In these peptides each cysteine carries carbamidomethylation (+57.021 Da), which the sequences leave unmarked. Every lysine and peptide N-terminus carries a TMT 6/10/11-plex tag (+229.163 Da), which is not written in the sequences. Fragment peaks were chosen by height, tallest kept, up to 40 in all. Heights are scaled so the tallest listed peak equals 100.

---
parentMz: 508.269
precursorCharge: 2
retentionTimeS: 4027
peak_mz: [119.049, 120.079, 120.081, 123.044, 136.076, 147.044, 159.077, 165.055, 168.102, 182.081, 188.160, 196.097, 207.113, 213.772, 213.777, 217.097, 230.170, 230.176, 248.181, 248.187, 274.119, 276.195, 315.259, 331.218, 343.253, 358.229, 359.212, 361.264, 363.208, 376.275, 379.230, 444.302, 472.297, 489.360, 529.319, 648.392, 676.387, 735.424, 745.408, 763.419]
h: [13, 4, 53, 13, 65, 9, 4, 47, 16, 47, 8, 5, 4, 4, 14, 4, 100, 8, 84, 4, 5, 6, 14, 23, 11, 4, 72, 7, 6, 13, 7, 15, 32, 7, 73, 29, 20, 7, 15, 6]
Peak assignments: 182.081 -> y1 +Y, 359.212 -> b1 +E, 472.297 -> b2 +I, 529.319 -> b3 +G, 676.387 -> b4 +F, 763.419 -> b5 +S, 745.408 -> b5-H2O, 331.218 -> a1, 444.302 -> a2, 648.392 -> a4, 735.424 -> a5, 159.077 -> internal-SA, 120.081 -> Imm-F, 136.076 -> Imm-Y, 230.170 -> cleaved tag
Potential peptides:
* EIGFSAY: high
Elemental formula: C45[13C]4H71N8[15N]O14
Theoretical neutral mass: 1014.5225 Da
Cleavages seen: 6 of 6
Protein: Replication factor C subunit 2 (Rfc37, Q9VX15)
Protein's organism: Drosophila melanogaster
Peptide ends: one end was not made by the enzyme

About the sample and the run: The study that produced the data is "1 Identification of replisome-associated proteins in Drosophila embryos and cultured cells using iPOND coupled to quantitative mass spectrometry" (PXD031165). The biological source of the sample is Drosophila melanogaster. Recorded for this sample: material: whole embryos; time: 3-5 h after egg laying (post-MZT); extract: iPOND streptavidin pull-down of EdU-labelled nascent chromatin; multiplexed conditions: EdU pulse and thymidine chase replicates. Proteins were subjected to digestion with trypsin. Peptides were fragmented with HCD.